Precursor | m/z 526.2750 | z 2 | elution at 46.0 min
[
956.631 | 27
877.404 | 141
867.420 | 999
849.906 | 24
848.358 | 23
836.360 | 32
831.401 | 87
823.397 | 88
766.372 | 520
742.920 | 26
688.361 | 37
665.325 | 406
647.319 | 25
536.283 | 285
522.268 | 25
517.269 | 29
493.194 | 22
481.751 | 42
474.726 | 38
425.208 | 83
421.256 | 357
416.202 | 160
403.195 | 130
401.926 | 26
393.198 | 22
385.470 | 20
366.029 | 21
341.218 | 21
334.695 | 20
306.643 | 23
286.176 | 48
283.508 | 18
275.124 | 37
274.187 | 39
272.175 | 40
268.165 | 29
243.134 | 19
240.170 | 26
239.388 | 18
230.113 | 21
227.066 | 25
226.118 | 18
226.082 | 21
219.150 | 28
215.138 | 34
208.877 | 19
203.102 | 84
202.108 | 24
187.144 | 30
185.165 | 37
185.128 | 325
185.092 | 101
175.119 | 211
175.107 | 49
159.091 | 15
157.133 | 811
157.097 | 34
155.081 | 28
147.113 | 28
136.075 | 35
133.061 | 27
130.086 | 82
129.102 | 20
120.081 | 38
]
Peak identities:
y1: 175.119
y2: 274.187
y3: 421.256
y4: 536.283
y5: 665.325
y6: 766.372
y7: 867.420
b2: 185.128
b3: 286.176
y5-H2O: 647.319
y7-H2O 2+: 425.208
y8-H2O 2+: 481.751
b3-H2O: 268.165
a2: 157.133
precursor-H2O 2+: 517.269
int. TT-CO: 175.107
int. TT-H2O: 185.092
int. LT-CO: 187.144
int. TT: 203.102
int. LT: 215.138
int. TEDF: 493.194
imm. F: 120.081
Candidate: ALTTEDFVR (prob. 99%)
Elemental formula: C46H74N12O16 | Matched intensity: 74% | Bonds covered: 7 of 8 | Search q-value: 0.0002 | Taxon: Candidatus Thiodictyon

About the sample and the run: Sample organism: Candidatus Thiodictyon syntrophicum str. Cad16. Conditions of this sample: strain: Cad16T; genome: GCA_002813775.1; material: cells from in situ dialysis bag culture; medium: autotrophic Pfennig's medium II; setting: Lake Cadagno chemocline, in situ. Proteolytic enzyme: trypsin. For these measurements the instrument was Q Exactive and fragmentation was done by HCD.